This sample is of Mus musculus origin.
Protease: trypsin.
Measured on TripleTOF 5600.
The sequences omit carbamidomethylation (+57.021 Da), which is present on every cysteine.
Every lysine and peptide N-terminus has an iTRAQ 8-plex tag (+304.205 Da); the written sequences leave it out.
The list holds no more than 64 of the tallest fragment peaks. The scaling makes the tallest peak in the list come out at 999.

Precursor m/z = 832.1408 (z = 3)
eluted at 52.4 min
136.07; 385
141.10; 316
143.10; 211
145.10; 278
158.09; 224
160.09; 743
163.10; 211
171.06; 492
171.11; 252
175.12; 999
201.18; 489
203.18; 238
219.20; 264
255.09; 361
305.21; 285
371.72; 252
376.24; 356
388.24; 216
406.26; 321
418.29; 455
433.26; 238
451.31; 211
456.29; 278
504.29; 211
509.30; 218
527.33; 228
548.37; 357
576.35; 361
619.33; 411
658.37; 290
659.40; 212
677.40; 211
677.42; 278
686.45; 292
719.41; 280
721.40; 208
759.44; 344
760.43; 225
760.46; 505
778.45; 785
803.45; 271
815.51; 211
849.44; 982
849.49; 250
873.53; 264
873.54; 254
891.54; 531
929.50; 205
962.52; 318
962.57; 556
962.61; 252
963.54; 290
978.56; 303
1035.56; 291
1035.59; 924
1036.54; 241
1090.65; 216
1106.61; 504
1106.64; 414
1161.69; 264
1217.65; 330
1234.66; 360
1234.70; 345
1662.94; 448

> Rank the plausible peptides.
* TGLTTLAQAVQAGYEVTVLVR (0.99)

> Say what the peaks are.
Imm-Y (136.07) | y1-NH3 (158.09) | GL internal (171.11) | y1 (175.12) | b1 (406.26) | y9-H2O(2+) (509.30) | a3 (548.37) | b3 (576.35) | y12-H2O(2+) (658.37) | b4-H2O (659.40) | b4 (677.42) | y6 (686.45) | b5-H2O (760.46) | b5 (778.45) | y7 (815.51) | b6-H2O (873.53) | b6 (891.54) | b7 (962.57) | y8 (978.56) | y9 (1035.59) | b8 (1090.65) | y10 (1106.61) | b9 (1161.69) | y11-NH3 (1217.65) | y11 (1234.66)

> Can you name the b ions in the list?
b1, b3, b4, b5, b6, b7, b8 and b9.

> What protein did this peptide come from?
Flavin reductase (NADPH) (Blvrb, Q923D2), residues 15 to 35.